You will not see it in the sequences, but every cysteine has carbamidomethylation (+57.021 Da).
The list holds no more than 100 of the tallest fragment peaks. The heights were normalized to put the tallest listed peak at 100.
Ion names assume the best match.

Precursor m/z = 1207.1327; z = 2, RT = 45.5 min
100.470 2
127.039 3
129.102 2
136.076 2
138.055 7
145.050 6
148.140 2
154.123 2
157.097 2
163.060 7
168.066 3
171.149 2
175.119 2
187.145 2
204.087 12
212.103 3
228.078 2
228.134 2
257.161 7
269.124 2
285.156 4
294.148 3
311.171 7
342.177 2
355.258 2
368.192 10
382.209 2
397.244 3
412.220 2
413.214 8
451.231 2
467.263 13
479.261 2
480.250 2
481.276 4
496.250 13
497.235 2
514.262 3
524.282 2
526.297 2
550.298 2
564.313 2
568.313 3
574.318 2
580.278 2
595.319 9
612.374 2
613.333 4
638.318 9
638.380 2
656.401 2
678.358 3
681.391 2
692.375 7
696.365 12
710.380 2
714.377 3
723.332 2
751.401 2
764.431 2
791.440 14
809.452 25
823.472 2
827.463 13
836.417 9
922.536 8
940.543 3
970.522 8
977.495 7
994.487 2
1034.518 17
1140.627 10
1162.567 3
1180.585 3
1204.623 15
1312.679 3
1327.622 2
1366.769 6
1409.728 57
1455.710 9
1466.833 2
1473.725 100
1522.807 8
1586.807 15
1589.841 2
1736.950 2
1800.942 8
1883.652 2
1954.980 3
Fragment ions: 129.102 [y(1)-18], 157.097 [int GV], 228.134 [int VQ], 257.161 [a(4)], 285.156 [b(4)], 294.148 [y(2)], 342.177 [int GGVQ], 413.214 [b(5)], 480.250 [y(4)], 496.250 [b(6)-18], 497.235 [b(6)-17], 514.262 [b(6)], 574.318 [y(6)-64], 595.319 [b(7)-18], 613.333 [b(7)], 638.318 [y(6)], 696.365 [b(8)-18], 714.377 [b(8)], 751.401 [y(7)], 809.452 [b(9)-18], 827.463 [b(9)], 922.536 [b(10)-18], 940.543 [b(10)], 970.522 [y(10)-64], 977.495 [y(9)], 1034.518 [y(10)], 1140.627 [y(12)-64], 1204.623 [y(12)], 1312.679 [y(14)-64], 1409.728 [y(15)-64], 1455.710 [y(15)-18], 1473.725 [y(15)], 1522.807 [y(16)-64], 1586.807 [y(16)], 1736.950 [y(18)-64], 1800.942 [y(18)]
First choice: AGGVQTVTLIPGDGIGPEISASVM[Oxidation]K (0.99)
PTMs: oxidation on M24
Mass error: -2.6 ppm
Bond coverage: 14 of 24
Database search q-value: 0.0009
From protein: Isocitrate dehydrogenase [NAD] subunit alpha, mitochondrial (Idh3a, Q9D6R2)
Specificity: one end was not made by the enzyme
Order not shown by the fragments: A1-V4, P11-D13, G14-I15, P17-E18, S20-A21, S22-V23, M24-K25

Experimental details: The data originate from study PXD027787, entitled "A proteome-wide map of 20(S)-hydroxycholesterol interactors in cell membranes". Species sampled: Mus musculus. Sample details: strain: NIH3T3; material: cell lysate; extract: biotinylated 20(S)-hydroxycholesterol probe pulldown. Proteins were digested with trypsin. The spectra were recorded with HCD fragmentation.